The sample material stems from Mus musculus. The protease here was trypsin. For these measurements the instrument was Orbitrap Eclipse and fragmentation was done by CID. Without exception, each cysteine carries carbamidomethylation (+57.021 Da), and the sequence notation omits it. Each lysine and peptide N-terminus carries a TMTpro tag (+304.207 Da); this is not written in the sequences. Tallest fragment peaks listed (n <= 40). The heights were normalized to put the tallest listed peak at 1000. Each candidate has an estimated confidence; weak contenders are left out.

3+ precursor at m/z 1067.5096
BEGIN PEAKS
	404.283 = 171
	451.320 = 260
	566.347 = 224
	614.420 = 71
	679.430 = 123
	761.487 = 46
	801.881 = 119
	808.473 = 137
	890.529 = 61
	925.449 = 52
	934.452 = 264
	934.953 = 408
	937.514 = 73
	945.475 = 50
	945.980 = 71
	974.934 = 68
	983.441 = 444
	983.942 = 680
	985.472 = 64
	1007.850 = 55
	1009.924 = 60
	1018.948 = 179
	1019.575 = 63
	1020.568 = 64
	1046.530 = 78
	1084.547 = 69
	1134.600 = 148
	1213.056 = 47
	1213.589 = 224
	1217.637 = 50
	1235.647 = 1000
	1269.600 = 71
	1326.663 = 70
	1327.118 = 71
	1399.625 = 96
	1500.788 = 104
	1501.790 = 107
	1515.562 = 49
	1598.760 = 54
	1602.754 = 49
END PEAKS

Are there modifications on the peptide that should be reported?
Yes, modified as follows: phosphorylation on S10, oxidation on M12 and oxidation on M16.

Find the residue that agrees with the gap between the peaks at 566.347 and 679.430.
gap=113.083; residue=leucine or isoleucine (L/I); residue mass=113.084

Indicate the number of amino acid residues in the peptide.
Length: 21 residues.

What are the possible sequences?
VPIFEEDTPS[Phospho]VM[Oxidation]EIEM[Oxidation]EELDK (confidence 99%)

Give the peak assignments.
y1 = 451.320 | y2 = 566.347 | y3 = 679.430 | y4 = 808.473 | y5 = 937.514 | y6 = 1084.547 | y7 = 1213.589 | y10 = 1602.754 | y10 2+ = 801.881 | y13 2+ = 983.441 | b1 = 404.283 | b3 = 614.420 | b4 = 761.487 | b5 = 890.529 | b6 = 1019.575 | b7 = 1134.600 | b8 = 1235.647 | b11 = 1598.760 | y13-H3PO4 2+ = 934.452 | y13-NH3 2+ = 974.934 | b8-H2O = 1217.637 | b11-H3PO4 = 1500.788 | y13-H3PO4 2+ 13C = 934.953 | y13 2+ 13C = 983.942 | b11-H3PO4 13C = 1501.790

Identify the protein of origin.
Transmembrane protein 154 (Tmem154, Q8C4Q9), residues 129 to 149.

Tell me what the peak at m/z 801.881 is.
The peak at m/z 801.881 is assigned to y10 2+, which represents the last 10 residues (MEIEMEELDK), charge 2+.